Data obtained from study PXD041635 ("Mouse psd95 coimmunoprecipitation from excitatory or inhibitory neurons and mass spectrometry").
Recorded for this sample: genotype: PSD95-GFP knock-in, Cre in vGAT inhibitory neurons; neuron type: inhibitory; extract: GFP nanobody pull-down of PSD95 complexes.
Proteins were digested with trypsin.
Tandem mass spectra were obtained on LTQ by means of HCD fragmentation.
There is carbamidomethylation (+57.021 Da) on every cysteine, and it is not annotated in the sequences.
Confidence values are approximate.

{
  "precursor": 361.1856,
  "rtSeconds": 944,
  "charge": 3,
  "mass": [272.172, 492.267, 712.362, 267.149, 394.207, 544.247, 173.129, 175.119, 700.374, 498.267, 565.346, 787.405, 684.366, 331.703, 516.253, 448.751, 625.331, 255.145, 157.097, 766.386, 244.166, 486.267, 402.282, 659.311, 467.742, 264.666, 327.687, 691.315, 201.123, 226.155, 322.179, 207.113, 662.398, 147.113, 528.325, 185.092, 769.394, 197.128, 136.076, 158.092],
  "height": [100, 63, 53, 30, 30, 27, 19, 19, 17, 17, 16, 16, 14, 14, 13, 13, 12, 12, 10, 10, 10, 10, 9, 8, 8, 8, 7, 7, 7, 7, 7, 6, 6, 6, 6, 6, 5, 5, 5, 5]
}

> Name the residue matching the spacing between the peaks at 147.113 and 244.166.
Here the gap is 97.053, a match for proline (P) with its residue mass of 97.053.

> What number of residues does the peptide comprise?
It contains 10 residues.

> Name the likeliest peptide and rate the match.
FFSGDRGAPK
ID confidence: high, 99%

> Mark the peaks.
147.113	y_1
226.155	y_2-18
244.166	y_2
264.666	y_5^2
267.149	a_2
322.179	y_6^2
394.207	y_8^2
467.742	y_9^2
528.325	y_5
700.374	y_7
769.394	y_8-18
787.405	y_8

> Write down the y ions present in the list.
y1, y2, y5, y6, y7, y8 and y9.

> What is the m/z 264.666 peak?
m/z 264.666 = y_5^2; the last 5 residues (RGAPK), charge 2+.